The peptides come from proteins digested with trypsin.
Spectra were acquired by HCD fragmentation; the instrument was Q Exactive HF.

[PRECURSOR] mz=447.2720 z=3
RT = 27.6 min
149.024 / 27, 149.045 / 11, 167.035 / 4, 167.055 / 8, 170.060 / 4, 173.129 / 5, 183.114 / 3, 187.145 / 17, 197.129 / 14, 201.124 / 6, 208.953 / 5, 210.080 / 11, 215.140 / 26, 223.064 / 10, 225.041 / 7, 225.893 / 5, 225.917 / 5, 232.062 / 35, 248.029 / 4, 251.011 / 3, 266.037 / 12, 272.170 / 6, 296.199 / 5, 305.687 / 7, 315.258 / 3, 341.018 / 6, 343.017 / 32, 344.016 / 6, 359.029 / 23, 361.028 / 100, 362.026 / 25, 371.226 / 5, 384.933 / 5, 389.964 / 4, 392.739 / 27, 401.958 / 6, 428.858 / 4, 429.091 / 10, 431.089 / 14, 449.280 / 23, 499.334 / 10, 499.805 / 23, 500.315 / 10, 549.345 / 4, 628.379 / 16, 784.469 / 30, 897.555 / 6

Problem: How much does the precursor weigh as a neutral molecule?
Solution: Using (m/z − 1.00728) × 3, the mass is 1338.794 Da.

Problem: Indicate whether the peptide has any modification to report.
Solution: No, there is none to report.

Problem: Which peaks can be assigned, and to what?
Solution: 784.469 [y(7)+], 392.739 [y(7)++], 215.140 [a(2)+], 449.280 [y(8)++], 499.805 [y(9)++], 628.379 [y(5)+], 499.334 [y(4)+], 305.687 [y(5)-H2O++], 272.170 [y(2)+], 897.555 [y(8)+], 549.345 [y(10)++]

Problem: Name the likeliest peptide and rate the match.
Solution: EIVTLGVEVKPR 0.99

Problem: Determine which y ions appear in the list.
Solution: y2, y4, y5, y7, y8, y9 and y10.

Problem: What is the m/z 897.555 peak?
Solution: Peak at m/z 897.555, assigned y(8)+: the last 8 residues (LGVEVKPR), charge 1+.

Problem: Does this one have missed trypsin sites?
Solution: No missed sites.

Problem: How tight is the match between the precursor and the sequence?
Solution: Taking 447.2696 as the calculated m/z, the error equals +5.3 ppm.